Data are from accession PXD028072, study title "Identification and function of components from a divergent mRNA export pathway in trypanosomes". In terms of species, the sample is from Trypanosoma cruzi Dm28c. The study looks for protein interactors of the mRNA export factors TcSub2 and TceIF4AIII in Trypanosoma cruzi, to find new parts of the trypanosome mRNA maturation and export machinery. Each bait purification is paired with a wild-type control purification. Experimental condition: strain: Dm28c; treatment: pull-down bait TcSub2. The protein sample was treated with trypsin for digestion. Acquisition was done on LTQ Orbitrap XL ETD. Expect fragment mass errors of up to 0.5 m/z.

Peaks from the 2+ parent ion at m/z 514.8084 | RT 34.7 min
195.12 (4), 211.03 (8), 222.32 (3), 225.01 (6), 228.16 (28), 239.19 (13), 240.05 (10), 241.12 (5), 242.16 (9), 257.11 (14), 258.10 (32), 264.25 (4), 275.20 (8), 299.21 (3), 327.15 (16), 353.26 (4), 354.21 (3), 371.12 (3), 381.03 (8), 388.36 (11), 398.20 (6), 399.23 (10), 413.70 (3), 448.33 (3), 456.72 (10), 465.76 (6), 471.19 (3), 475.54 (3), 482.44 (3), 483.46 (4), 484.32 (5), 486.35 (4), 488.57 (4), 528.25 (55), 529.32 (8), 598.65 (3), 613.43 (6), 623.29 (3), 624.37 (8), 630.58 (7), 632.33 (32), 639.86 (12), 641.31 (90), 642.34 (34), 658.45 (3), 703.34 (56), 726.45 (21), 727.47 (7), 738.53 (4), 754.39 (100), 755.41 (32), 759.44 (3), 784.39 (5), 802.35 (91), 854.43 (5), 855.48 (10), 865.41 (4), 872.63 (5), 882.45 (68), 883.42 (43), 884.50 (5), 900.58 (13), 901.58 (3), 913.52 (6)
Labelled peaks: {"275.20": "y2", "388.36": "y3", "759.44": "y6", "399.23": "b3", "528.25": "b4", "641.31": "b5", "754.39": "b6", "882.45": "b7", "257.11": "y2-H2O", "258.10": "y2-NH3", "484.32": "y4-NH3", "855.48": "y7-NH3", "623.29": "b5-H2O", "624.37": "b5-NH3", "865.41": "b7-NH3", "242.16": "a2", "726.45": "a6", "529.32": "b4 isotope", "642.34": "b5 isotope", "755.41": "b6 isotope", "883.42": "b7 isotope"}
Top candidate: RLEEILQK (secure, 99%)
PTMs: none
Formula: C45H81N13O14
Theoretical neutral mass: 1027.6026 Da
Precursor mass error: -0.3 ppm
Intensity explained: 57%
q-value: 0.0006
From protein: Probable eukaryotic initiation factor 4A (TCDM_08197, V5AST3)
Location: 305-312
Protein's organism: Trypanosoma cruzi